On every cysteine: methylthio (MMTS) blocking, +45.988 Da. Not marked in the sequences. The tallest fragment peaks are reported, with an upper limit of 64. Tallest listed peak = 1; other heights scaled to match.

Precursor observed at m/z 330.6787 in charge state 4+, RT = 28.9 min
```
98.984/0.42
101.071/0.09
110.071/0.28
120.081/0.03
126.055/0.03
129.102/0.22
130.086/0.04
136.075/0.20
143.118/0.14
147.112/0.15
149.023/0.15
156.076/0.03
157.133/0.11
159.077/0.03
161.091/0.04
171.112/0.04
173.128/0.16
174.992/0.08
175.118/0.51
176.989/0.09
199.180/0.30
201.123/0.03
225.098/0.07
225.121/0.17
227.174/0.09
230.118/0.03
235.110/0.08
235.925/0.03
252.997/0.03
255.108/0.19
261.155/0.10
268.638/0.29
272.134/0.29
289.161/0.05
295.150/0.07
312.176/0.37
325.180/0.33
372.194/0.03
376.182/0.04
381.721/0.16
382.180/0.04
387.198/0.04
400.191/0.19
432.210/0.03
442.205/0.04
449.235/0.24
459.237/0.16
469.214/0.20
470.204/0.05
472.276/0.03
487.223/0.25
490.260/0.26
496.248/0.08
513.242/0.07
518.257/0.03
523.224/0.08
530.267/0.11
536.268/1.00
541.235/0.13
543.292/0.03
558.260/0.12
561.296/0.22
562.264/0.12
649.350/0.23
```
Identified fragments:
- y1, 175.118
- y2, 312.176
- y3, 449.235
- y3++, 225.121
- y4, 536.268
- y4++, 268.638
- y5, 649.350
- y5++, 325.180
- y6++, 381.721
- b2, 272.134
- b3, 400.191
- b4, 487.223
- b5, 558.260
- y2-NH3, 295.150
- y3-NH3, 432.210
- y4-H2O, 518.257
- b2-NH3, 255.108
- b3-H2O, 382.180
- b4-H2O, 469.214
- b4-H2O++, 235.110
- b5-NH3, 541.235
- b9-NH3++, 496.248
- a3, 372.194
- a5, 530.267
- internal SA, 159.077
- internal IS-CO, 173.128
- internal II-CO, 199.180
- internal IS, 201.123
- internal SH, 225.098
- internal II, 227.174
- Q immonium, 101.071
- H immonium, 110.071
Call: DRQSAIISHHR
ID confidence: 0.99
PTMs: none
Calculated mass: 1318.6854 Da
Mass error: +0.2 ppm
Share of listed intensity explained: 66%
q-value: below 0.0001
Protein: DNA-directed RNA polymerase I subunit RPA190 (RPA190, P10964)
Position in protein: 1445-1455
Organism: Saccharomyces cerevisiae
Stretches of unproven order: D1-R2

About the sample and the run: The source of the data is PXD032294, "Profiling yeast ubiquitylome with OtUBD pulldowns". Organism of origin: Saccharomyces cerevisiae. Sample details: material: whole cell lysate, affinity pulldown eluate; medium: YPD; time: mid-exponential phase. Peptides were produced with trypsin as the protease. Mass spectrometer used: Q Exactive.